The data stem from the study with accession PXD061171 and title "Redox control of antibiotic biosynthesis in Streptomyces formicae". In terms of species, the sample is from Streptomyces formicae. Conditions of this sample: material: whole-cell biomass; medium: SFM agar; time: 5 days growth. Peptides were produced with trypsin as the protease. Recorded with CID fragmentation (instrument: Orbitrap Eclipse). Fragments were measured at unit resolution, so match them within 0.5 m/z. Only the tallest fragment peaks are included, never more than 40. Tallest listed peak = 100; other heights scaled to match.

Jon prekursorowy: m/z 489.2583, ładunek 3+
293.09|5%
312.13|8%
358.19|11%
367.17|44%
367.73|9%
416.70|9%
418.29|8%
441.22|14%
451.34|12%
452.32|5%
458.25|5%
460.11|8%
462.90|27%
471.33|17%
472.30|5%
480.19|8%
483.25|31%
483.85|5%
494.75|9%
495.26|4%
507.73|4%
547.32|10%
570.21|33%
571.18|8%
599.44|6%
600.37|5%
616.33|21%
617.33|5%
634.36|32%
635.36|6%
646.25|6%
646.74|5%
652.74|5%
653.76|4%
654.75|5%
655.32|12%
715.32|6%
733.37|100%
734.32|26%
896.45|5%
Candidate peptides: {"(tmtpro)-IESVYEEHR": "99%"}
Modified residues: a TMTpro tag on the N-terminus; Formula: C58[13C]7H101N15[15N]2O21; Calculated mass: 1464.7533 Da; Mass error: -0.2 ppm; Matched intensity: 68%; Bond coverage: 7 of 8; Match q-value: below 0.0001; Protein match: Phosphoglucosamine mutase (glmM, A0A291QEC1); Protein's organism: Streptomyces formicae; Observed mass: 1464.753 Da; Residues the ladder does not order: V4-Y5
Marked peaks: 733.37 is y(5) or b(4) | 367.17 is y(5)(2+) or b(4)(2+) | 570.21 is y(4) | 634.36 is b(3) | 483.25 is p-18(3+) | 616.33 is b(3)-18 | 441.22 is y(3) | 451.34 is y(7)-18(2+) | 358.19 is b(4)-18(2+) or y(5)-18(2+) | 547.32 is b(2) | 416.70 is y(6)(2+) | 418.29 is b(1) | 312.13 is y(2) | 460.11 is y(7)(2+) | 571.18 is y(4) 13C | 646.25 is b(8)(2+) | 635.36 is b(3) 13C | 896.45 is b(5) | 617.33 is b(3)-18 13C